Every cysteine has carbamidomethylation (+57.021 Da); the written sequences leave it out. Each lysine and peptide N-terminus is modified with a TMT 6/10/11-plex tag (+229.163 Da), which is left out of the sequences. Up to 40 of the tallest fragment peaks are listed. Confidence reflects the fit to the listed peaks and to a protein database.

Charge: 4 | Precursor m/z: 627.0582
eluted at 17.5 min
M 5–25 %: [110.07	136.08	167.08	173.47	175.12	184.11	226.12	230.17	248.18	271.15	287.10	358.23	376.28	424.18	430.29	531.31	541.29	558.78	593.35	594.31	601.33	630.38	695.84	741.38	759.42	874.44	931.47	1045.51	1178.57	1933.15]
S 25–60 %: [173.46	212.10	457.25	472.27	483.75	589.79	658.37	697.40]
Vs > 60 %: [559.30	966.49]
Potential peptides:
1. QNSVTN[+0.9840]GNAPNPDPQFHGPQR: secure, 98%
Modifications: deamidation on N6
Formula: C103[13C]4H162N33[15N]O36
Theoretical neutral mass: 2504.1996 Da
Error: +1.7 ppm
Explained intensity: 74%
Bonds covered: 14 of 20
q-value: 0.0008
Species: Chaetomium thermophilum
Measured neutral mass: 2504.204 Da
Residues the ladder does not order: A9-N11, P12-D13, P14-Q15, G18-Q20
Peak assignments: y1 (175.12) | y4 (457.25) | y5 (594.31) | y6 (741.38) | y8 (966.49) | y8 2+ (483.75) | y10 (1178.57) | y10 2+ (589.79) | b1 (358.23) | b2 (472.27) | b3 (559.30) | b4 (658.37) | b5 (759.42) | b6 (874.44) | b7 (931.47) | b8 (1045.51) | b3-H2O (541.29) | a3 (531.31) | a4 (630.38) | int. PN-CO (184.11) | int. PN (212.10) | int. PQ (226.12) | int. N[+0.9840]GN (287.10) | int. PNPD (424.18) | H immonium (110.07) | cleaved tag (230.17)

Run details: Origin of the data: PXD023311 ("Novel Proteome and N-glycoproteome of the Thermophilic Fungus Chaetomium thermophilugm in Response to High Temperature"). Material from Thermochaetoides thermophila was analysed. Sample conditions: strain: CGMCC 3.17990; material: mycelium; medium: CCM medium; time: 3 days growth; temperature: 30, 50 and 55 °C mixed in one TMT set; fraction: 3. The protein sample was treated with trypsin for digestion. The peptide ions were fragmented by HCD; the mass spectrometer was Q Exactive Plus.